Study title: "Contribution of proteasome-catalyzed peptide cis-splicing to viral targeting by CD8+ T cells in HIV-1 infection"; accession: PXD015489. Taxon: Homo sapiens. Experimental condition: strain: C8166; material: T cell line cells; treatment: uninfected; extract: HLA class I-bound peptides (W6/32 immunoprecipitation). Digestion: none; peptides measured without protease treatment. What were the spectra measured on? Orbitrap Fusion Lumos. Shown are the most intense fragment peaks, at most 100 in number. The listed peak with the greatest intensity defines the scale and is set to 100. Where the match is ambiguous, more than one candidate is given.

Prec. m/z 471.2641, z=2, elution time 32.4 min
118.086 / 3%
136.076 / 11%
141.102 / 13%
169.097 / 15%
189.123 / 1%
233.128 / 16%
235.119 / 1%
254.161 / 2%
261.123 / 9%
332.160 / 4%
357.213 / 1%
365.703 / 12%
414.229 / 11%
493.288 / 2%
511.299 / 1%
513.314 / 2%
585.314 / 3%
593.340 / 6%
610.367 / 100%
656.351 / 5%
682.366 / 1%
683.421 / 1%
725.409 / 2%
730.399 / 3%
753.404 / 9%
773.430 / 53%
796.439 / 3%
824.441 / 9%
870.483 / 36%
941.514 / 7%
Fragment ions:
  118.086 y1
  189.123 y2
  357.213 y4
  513.314 y5
  610.367 y6
  773.430 y7
  870.483 y8
  169.097 b2
  332.160 b3
  585.314 b5
  682.366 b6
  753.404 b7
  824.441 b8
  593.340 y6-NH3
  141.102 a2
  725.409 a7
  941.514 precursor
  233.128 internal-PY-CO
  254.161 internal-PR
  261.123 internal-PY
  493.288 internal-PRPAA
  136.076 immonium Y
Best match: APYPRPAAV - very strong, 99%
Molecular formula: C44H68N12O11 | Theoretical neutral mass: 940.5131 Da | Matched intensity: 89% | Backbone bonds with an ion: 8 of 8 | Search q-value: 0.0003 | Protein: Transcription cofactor vestigial-like protein 2 (VGLL2, Q8N8G2) | Location: 219-227 | Residues the ladder does not order: none